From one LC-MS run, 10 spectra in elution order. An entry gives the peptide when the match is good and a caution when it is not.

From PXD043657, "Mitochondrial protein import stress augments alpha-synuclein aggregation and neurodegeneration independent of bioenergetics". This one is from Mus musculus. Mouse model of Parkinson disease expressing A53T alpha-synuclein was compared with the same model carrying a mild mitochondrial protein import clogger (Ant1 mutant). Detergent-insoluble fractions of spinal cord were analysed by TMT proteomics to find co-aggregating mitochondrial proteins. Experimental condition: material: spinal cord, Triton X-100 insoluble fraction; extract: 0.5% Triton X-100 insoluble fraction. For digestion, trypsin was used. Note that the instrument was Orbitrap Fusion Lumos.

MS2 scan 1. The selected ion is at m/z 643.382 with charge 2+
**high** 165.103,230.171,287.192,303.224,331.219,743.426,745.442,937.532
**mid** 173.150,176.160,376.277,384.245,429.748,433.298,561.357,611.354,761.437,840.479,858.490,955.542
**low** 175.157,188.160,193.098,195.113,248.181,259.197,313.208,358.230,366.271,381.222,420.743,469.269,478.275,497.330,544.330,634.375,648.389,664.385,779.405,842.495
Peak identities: 195.113 (PP internal), 230.171 (cleaved tag), 303.224 (a(1)), 331.219 (b(1)), 376.277 (y(1)), 381.222 (y(5)^2), 420.743 (y(6)-18^2), 429.748 (y(6)^2), 433.298 (y(2)), 469.269 (y(7)-18^2), 478.275 (y(7)^2), 497.330 (a(3)), 544.330 (y(3)-17), 561.357 (y(3)), 634.375 (precursor-18^2), 648.389 (y(4)), 743.426 (y(5)-18), 761.437 (y(5)), 840.479 (y(6)-18), 858.490 (y(6)), 937.532 (y(7)-18), 955.542 (y(7))
Best match: (+229.16)-TPPP(+15.99)SQGK(+229.16)
P(correct): 65%
Lower-ranked matches: (+229.16)-TPP(+15.99)PSQGK(+229.16) - 10%
The fragments leave the site open.

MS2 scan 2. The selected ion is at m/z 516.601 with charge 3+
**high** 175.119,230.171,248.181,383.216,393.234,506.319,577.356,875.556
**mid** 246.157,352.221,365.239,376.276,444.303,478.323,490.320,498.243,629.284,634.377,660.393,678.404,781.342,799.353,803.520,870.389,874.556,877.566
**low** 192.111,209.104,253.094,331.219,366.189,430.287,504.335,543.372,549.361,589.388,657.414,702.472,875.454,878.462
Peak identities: 175.119 (y(1)), 192.111 (y(3)^2), 209.104 (HA internal), 230.171 (cleaved tag), 246.157 (y(2)), 253.094 (DH internal), 365.239 (a(1)), 366.189 (y(3)-17), 383.216 (y(3)), 393.234 (b(1)), 478.323 (a(2)), 498.243 (y(4)), 506.319 (b(2)), 549.361 (a(3)), 577.356 (b(3)), 629.284 (y(5)), 660.393 (b(4)-18), 678.404 (b(4)), 781.342 (y(7)-18), 799.353 (y(7)), 870.389 (y(8))
Best match: (+229.16)-YLATAS(-18.01)TMDHAR
P(correct): 50%
Lower-ranked matches: (+229.16)-YLATAST(-18.01)MDHAR - 40%
The fragments leave the site open.
From protein: Myelin basic protein (Mbp, P04370)
Residues: 146-157

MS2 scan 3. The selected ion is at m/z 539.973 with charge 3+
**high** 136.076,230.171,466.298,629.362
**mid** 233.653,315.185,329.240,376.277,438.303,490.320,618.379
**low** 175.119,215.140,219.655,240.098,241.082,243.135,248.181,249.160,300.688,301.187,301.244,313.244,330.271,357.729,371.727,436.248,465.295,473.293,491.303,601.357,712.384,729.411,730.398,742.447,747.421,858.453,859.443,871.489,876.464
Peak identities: 136.076 (Imm-Y), 215.140 (LE-28 internal), 230.171 (cleaved tag), 233.653 (b(2)^2), 243.135 (LE internal), 301.244 (a(1)), 315.185 (b(3)^2), 329.240 (b(1)), 371.727 (b(4)^2), 376.277 (y(1)), 436.248 (b(5)^2), 438.303 (a(2)), 466.298 (b(2)), 473.293 (y(2)-17), 490.320 (y(2)), 618.379 (y(3)), 629.362 (b(3)), 729.411 (y(4)-18), 730.398 (y(4)-17), 742.447 (b(4)), 747.421 (y(4)), 858.453 (y(5)-18), 859.443 (y(5)-17), 871.489 (b(5)), 876.464 (y(5))
Best match: (+229.16)-VHYLEQ(+0.98)QNK(+229.16)
P(correct): 95%
Lower-ranked matches: none
Theoretical neutral mass: 1616.8928 Da
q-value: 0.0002
From protein: Neurofilament medium polypeptide (Nefm, P08553)
Residues: 117-125

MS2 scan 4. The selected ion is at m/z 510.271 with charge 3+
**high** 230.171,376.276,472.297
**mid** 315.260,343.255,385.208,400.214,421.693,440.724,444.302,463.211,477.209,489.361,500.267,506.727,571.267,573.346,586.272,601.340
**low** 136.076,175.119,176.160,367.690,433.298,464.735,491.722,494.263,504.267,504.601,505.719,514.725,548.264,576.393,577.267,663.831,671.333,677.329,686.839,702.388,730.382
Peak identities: nothing assigned
Best match: no confident match

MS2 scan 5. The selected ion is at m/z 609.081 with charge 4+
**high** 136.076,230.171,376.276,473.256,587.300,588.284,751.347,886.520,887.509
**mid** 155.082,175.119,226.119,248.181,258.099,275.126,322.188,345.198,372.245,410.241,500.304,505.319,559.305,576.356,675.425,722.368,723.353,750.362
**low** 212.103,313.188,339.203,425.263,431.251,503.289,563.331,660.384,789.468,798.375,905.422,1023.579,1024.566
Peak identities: 136.076 (Imm-Y), 155.082 (PG internal), 212.103 (PN internal), 226.119 (PGA internal), 230.171 (cleaved tag), 275.126 (HH internal), 313.188 (GAIA internal), 322.188 (AIH internal), 339.203 (PGAI internal), 345.198 (b(1)), 376.276 (y(1)), 410.241 (PGAIA internal), 473.256 (b(2)), 503.289 (y(7)-18^2), 505.319 (y(2)), 576.356 (y(3)), 588.284 (b(3)), 675.425 (y(4)), 723.353 (a(4)), 751.347 (b(4)), 789.468 (y(5)), 886.520 (y(6)), 905.422 (b(6)), 1023.579 (y(7))
Best match: (+229.16)-DQN(+0.98)YPGAIAIHHPNVAEK(+229.16)
P(correct): 95%
Lower-ranked matches: none
Theoretical neutral mass: 2432.2854 Da
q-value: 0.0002
From protein: Protease 1 (P15636)
Residues: 343-360

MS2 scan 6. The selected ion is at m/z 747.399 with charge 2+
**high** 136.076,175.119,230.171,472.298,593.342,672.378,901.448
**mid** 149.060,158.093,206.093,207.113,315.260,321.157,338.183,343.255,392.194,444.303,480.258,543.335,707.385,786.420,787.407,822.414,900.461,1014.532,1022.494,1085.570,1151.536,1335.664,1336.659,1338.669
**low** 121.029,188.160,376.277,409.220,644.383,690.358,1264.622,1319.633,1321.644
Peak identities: 136.076 (Imm-Y), 158.093 (y(1)-17), 175.119 (y(1)), 230.171 (cleaved tag), 315.260 (a(1)), 321.157 (y(2)-17), 338.183 (y(2)), 343.255 (b(1)), 392.194 (y(3)-17), 409.220 (y(3)), 444.303 (a(2)), 472.298 (b(2)), 480.258 (y(4)), 543.335 (b(3)), 593.342 (y(5)), 644.383 (a(4)), 672.378 (b(4)), 690.358 (y(6)-17), 707.385 (y(6)), 787.407 (b(5)), 822.414 (y(7)), 901.448 (b(6)), 1014.532 (b(7)), 1022.494 (y(9)), 1085.570 (b(8)), 1151.536 (y(10))
Best match: (+229.16)-LEAEN(+0.98)NLAAYR
P(correct): 90%
Lower-ranked matches: (+229.16)-LEAENN(+0.98)LAAYR - 10%
The fragments leave the site open.
Theoretical neutral mass: 1492.7725 Da
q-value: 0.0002
From protein: Glial fibrillary acidic protein (Gfap, P03995)
Residues: 160-170

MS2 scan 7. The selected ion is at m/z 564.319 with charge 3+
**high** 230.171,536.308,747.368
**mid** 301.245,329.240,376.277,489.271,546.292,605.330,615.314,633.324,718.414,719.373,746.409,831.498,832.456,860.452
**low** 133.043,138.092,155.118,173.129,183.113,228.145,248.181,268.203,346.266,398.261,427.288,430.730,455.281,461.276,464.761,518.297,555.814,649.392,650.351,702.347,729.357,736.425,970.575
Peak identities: 133.043 (Imm-C(cam)), 155.118 (LS(-18.01)-28 internal), 183.113 (LS(-18.01) internal), 230.171 (cleaved tag), 301.245 (a(1)), 329.240 (b(1)), 376.277 (y(1)), 461.276 (a(2)), 489.271 (b(2)), 518.297 (a(3)), 536.308 (y(2)), 546.292 (b(3)), 605.330 (a(4)), 615.314 (b(4)-18), 633.324 (b(4)), 649.392 (y(3)), 718.414 (y(4)), 719.373 (a(5)), 729.357 (b(5)-18), 747.368 (b(5)), 831.498 (y(5)), 832.456 (a(6)), 860.452 (b(6))
Best match: (+229.16)-VC(+57.02)GSNLLS(-18.01)IC(+57.02)K(+229.16)
P(correct): 75%
Lower-ranked matches: none

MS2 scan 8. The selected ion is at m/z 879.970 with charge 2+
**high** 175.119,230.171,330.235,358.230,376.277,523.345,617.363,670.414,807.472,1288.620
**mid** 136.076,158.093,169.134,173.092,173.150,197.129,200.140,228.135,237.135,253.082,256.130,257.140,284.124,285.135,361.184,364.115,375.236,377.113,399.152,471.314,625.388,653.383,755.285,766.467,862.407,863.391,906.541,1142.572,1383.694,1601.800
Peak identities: 158.093 (y(1)-17), 175.119 (y(1)), 230.171 (cleaved tag), 330.235 (a(1)), 358.230 (b(1)), 375.236 (y(3)), 377.113 (TC(+57.02)D internal), 471.314 (b(2)), 617.363 (y(5)), 625.388 (a(4)), 653.383 (b(4)), 766.467 (b(5)), 1142.572 (b(8)), 1288.620 (y(11)), 1383.694 (y(12)-18)
Best match: (+229.16)-QLQ(-17.03)ALTC(+57.02)DLESLR
P(correct): 65%
Lower-ranked matches: none

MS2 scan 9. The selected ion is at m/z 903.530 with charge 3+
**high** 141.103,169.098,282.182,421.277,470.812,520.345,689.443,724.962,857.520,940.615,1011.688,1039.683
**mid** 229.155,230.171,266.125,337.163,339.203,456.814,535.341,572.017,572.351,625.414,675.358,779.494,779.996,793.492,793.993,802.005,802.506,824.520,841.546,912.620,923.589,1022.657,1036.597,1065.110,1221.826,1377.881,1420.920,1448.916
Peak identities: 141.103 (PA-28 internal), 169.098 (PA internal), 229.155 (y(2)), 230.171 (cleaved tag), 266.125 (HQ internal), 282.182 (y(3)-18), 337.163 (QAH internal), 339.203 (PIQ internal), 421.277 (b(5)^2), 470.812 (b(6)^2), 520.345 (b(7)^2), 625.414 (b(9)^2), 675.358 (PIQAHQ internal), 689.443 (b(10)^2), 724.962 (b(11)^2), 793.492 (b(12)^2), 793.993 (b(12)^2+i), 824.520 (b(5)-17), 841.546 (b(5)), 857.520 (b(13)^2), 912.620 (a(6)), 923.589 (b(6)-17), 940.615 (b(6)), 1011.688 (a(7)), 1022.657 (b(7)-17), 1039.683 (b(7)), 1377.881 (b(10)), 1420.920 (a(11)), 1448.916 (b(11))
Best match: (+229.16)-RLTIQVVPIQAHQIEN(+0.98)GALPALP
P(correct): 80%
Lower-ranked matches: none

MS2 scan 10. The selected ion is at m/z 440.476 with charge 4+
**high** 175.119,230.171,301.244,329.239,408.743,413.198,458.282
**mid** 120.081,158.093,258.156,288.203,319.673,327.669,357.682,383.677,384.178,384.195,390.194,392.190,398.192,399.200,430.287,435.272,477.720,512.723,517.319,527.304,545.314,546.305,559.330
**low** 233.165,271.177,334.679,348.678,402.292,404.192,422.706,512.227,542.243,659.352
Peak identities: 120.081 (Imm-F), 158.093 (y(1)-17), 175.119 (y(1)), 230.171 (cleaved tag), 271.177 (y(2)-17), 288.203 (y(2)), 301.244 (a(1)), 329.239 (b(1)), 413.198 (y(6)-18^2), 430.287 (a(2)), 435.272 (y(3)), 458.282 (b(2)), 477.720 (y(7)-18^2), 517.319 (a(3)), 527.304 (b(3)-18), 542.243 (y(8)-18^2), 545.314 (b(3)), 546.305 (y(4)-17)
Best match: (+229.16)-VESLEEEIQFLR + a calcium ion in place of two protons (+37.947 Da) (site open)
P(correct): 90%
Lower-ranked matches: none
From protein: Glial fibrillary acidic protein (Gfap, P03995)
Residues: 187-198